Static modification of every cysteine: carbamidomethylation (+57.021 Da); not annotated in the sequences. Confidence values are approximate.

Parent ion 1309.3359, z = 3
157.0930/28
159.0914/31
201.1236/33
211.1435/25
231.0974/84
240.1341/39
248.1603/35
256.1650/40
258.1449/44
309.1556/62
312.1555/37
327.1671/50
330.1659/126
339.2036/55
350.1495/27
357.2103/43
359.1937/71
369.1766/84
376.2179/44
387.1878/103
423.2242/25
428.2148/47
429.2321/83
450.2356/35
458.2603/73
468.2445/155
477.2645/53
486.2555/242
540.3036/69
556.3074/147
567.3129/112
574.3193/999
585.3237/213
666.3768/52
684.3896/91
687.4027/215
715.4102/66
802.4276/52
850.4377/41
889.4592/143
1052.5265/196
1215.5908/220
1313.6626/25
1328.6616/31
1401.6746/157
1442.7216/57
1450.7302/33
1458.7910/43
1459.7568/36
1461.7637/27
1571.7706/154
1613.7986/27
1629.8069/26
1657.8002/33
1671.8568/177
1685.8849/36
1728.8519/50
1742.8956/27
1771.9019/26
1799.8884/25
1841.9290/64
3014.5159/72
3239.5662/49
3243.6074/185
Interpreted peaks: imm W = 159.09; internal VT = 201.12; internal IP = 211.14; internal TE = 231.10; internal GVT-H2O = 240.13; y2 = 248.16; b3 = 256.17; internal GVT = 258.14; internal PTQ-H2O = 309.16; internal VTE-H2O = 312.16; internal PTQ = 327.17; internal VTE = 330.17; b4-H2O = 339.20; internal WY = 350.15; b4 = 357.21; y3-NH3 = 359.19; internal PEAA = 369.18; y3 = 376.22; internal GVTE = 387.19; internal PTQT = 428.21; internal VTEV = 429.23; a5 = 458.26; b5-H2O = 468.24; y4 = 477.26; b5 = 486.26; y5-H2O = 556.31; b6-H2O = 567.31; y5 = 574.32; b6 = 585.32; b7-H2O = 666.38; b7 = 684.39; y6 = 687.40; y7 = 802.43; y8 = 889.46; y9 = 1052.53; y10 = 1215.59; y11 = 1401.67; b13 = 1458.79; y13 = 1571.77; b30 = 3239.57
Sequences that fit: {"VGVTEVVVEDFKRPEAAAEGSALGLWYYSDIPTQTK": 0.99}
PTMs: none
Elemental formula: C178H273N43O57
Calculated monoisotopic mass: 3924.9785 Da
Error: +1.9 ppm
Backbone bonds with an ion: 17 of 35
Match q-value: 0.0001
Order taken from the database: V1-V3, V8-R13, P14-L23, G24-L25, T35-K36

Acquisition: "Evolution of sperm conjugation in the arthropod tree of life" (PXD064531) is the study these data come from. Sample details: organism: Cuerna striata; material: spermatostyles (pooled from several males); extract: SDS-PAGE gel slice, in-gel tryptic digest; fraction: gel slice 3. Proteolysis was carried out with trypsin. The data come from Orbitrap Fusion Lumos.